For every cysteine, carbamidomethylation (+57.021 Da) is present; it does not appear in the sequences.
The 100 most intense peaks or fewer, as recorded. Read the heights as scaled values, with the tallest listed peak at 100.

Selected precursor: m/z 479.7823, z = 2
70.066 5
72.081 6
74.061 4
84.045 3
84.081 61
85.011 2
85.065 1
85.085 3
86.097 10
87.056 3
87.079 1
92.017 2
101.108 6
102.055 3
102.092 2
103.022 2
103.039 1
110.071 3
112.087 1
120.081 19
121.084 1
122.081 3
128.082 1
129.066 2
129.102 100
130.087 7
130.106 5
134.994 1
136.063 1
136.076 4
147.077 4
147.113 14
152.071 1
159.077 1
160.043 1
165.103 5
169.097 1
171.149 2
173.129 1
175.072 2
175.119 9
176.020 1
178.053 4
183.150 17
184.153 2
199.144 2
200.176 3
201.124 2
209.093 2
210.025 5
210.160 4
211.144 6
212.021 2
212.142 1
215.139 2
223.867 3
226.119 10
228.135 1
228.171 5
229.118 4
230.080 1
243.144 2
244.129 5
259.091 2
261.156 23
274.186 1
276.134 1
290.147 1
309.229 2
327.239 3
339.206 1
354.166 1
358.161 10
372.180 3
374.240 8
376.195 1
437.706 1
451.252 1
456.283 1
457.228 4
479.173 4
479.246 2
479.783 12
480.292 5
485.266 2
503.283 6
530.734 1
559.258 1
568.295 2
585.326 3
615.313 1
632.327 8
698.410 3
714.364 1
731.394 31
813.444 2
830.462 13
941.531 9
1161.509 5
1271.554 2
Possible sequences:
1. KVVEEINK [99%]
Elemental formula: C42H75N11O14
Error: +0.6 ppm
Bonds covered: 7 of 7
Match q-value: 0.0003
Species: Saccharomyces cerevisiae
Precursor neutral mass: 957.550 Da
Residues whose order the peaks leave open: none
Peak labels: {"147.11": "y1", "261.16": "y2", "374.24": "y3", "503.28": "y4", "632.33": "y5", "731.39": "y6", "830.46": "y7", "228.17": "b2", "327.24": "b3", "456.28": "b4", "585.33": "b5", "698.41": "b6", "129.10": "y1-H2O", "130.09": "y1-NH3", "243.14": "y2-H2O", "244.13": "y2-NH3", "714.36": "y6-NH3", "210.16": "b2-H2O", "211.14": "b2-NH3", "309.23": "b3-H2O", "568.30": "b5-NH3", "101.11": "a1", "200.18": "a2", "479.78": "p^2", "358.16": "int VEE", "457.23": "int VVEE", "72.08": "imm. V", "84.05": "imm. E-H2O", "84.08": "imm. K-NH3", "86.10": "imm. L/I", "87.06": "imm. N", "102.06": "imm. E", "85.09": "imm. K-NH3 13C", "130.11": "y1-H2O 13C"}

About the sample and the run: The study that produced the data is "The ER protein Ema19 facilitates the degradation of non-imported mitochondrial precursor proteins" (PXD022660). The study's record names Chlamydomonas reinhardtii and Saccharomyces cerevisiae. The sample: material: cell lysate; medium: full medium with 2% glucose; extract: GFP-Trap co-immunoprecipitation, on-bead tryptic digest. Protease used: trypsin. The instrument used was Q Exactive HF. The software merged each recognised isotope cluster into one peak at charge 1.